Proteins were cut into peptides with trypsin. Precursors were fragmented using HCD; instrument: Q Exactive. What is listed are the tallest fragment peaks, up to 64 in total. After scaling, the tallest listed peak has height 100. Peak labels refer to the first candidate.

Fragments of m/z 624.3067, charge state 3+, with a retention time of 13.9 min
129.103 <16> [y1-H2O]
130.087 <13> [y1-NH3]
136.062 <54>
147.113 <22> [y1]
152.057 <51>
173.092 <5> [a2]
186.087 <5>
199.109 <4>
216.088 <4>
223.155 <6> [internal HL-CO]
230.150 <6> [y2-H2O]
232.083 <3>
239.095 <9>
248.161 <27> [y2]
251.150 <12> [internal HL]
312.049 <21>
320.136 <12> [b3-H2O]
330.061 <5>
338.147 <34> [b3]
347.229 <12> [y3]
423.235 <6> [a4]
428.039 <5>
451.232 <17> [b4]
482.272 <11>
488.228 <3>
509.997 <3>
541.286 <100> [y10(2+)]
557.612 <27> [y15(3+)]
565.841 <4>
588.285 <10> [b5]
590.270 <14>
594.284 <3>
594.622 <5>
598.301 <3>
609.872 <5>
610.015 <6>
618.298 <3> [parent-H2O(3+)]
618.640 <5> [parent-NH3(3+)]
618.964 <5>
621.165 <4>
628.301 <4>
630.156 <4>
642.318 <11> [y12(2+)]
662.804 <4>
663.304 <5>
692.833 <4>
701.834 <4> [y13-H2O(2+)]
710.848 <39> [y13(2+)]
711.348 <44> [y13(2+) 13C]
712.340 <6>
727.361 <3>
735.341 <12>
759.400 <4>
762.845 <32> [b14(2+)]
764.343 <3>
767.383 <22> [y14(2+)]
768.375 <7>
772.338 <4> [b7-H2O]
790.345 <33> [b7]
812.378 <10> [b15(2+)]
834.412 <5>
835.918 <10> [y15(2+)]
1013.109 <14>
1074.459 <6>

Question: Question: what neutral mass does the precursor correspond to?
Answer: In daltons, 1869.898, from (m/z − 1.00728) × 3.

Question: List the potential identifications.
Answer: AEHLHSDFRGASTDVTK [0.99]